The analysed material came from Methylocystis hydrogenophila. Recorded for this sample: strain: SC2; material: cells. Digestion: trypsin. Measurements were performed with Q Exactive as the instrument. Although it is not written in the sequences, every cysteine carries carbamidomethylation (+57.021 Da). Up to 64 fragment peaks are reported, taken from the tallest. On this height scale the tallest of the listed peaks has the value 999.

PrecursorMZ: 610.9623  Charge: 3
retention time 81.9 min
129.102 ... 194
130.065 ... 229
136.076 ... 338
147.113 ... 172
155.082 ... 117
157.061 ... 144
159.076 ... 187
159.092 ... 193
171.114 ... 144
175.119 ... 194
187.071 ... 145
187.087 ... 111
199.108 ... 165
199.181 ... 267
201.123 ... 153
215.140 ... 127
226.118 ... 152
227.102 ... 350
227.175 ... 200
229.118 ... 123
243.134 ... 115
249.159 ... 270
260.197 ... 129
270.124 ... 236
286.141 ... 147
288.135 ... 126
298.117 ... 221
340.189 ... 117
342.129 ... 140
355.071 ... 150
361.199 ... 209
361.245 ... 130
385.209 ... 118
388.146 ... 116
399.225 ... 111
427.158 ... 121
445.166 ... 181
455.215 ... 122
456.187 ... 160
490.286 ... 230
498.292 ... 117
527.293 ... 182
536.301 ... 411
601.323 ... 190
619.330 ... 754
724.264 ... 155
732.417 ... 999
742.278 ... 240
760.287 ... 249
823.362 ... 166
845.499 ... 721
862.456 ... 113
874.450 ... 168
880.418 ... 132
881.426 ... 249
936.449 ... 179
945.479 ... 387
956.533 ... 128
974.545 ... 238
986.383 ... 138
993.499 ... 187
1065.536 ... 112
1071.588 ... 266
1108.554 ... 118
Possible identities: {"EWGTGNDPELIEETLK": "99%"}
Modifications: none
Molecular formula: C80H123N19O30
Neutral mass: 1829.865 Da
Stretches of unproven order: E1-D7
Fragment matches: 147.113 (y1) | 260.197 (y2) | 361.245 (y3) | 490.286 (y4) | 619.330 (y5) | 732.417 (y6) | 845.499 (y7) | 974.545 (y8) | 1071.588 (y9) | 536.301 (y9^2) | 760.287 (b7) | 986.383 (b9) | 129.102 (y1-H2O) | 601.323 (y5-H2O) | 956.533 (y8-H2O) | 527.293 (y9-H2O^2) | 298.117 (b2-H2O) | 456.187 (b4-H2O) | 742.278 (b7-H2O) | 288.135 (a2) | 159.076 (internal GT) | 199.108 (internal PE-CO) | 199.181 (internal LI-CO) | 215.140 (internal TL) | 227.102 (internal PE) | 227.175 (internal LI) | 243.134 (internal EL) | 340.189 (internal PEL) | 342.129 (internal DPE) | 388.146 (internal TGND) | 455.215 (internal DPEL) | 159.092 (W immonium)